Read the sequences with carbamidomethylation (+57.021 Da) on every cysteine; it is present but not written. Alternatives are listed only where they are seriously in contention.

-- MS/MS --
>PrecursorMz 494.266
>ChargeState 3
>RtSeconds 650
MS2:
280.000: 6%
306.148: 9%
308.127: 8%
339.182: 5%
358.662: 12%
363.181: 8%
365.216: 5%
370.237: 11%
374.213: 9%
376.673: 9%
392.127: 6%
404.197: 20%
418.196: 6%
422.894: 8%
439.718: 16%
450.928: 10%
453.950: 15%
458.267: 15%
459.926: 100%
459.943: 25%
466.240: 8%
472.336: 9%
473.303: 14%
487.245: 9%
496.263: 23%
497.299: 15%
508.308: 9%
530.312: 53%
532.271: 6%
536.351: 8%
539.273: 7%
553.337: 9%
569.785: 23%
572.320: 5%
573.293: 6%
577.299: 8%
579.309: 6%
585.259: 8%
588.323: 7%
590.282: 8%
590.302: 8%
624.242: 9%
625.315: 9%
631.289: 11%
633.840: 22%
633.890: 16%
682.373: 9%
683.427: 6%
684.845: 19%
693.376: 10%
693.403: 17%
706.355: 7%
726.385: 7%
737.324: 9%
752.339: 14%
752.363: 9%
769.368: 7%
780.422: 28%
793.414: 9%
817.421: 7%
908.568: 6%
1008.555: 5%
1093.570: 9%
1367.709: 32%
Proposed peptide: LTKDDKSYGVAQR (secure)
Molecular formula: C63H105N19O22; Theoretical neutral mass: 1479.7682 Da; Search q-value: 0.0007; Protein: Small ribosomal subunit protein RACK1x (RACK1C, Q9LV28); Position in protein: 45-57; Taxon: Arabidopsis thaliana; Measured neutral mass: 1479.776 Da
Peak labels: {"y3": 374.213, "y11+++": 422.894, "b4": 458.267, "y5": 530.312, "y10++": 569.785, "b5": 573.293, "y11-NH3++": 625.315, "y11++": 633.840, "y6": 693.376, "y12": 1367.709}

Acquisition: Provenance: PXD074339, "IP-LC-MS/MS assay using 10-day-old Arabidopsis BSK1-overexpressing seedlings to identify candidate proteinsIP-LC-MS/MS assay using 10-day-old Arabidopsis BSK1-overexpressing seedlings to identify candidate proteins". The sample is from Arabidopsis thaliana. Recorded for this sample: material: seedlings; time: 10 days; extract: anti-GFP immunoprecipitation. Protease: trypsin. Note that the data were acquired on timsTOF Pro with CID fragmentation.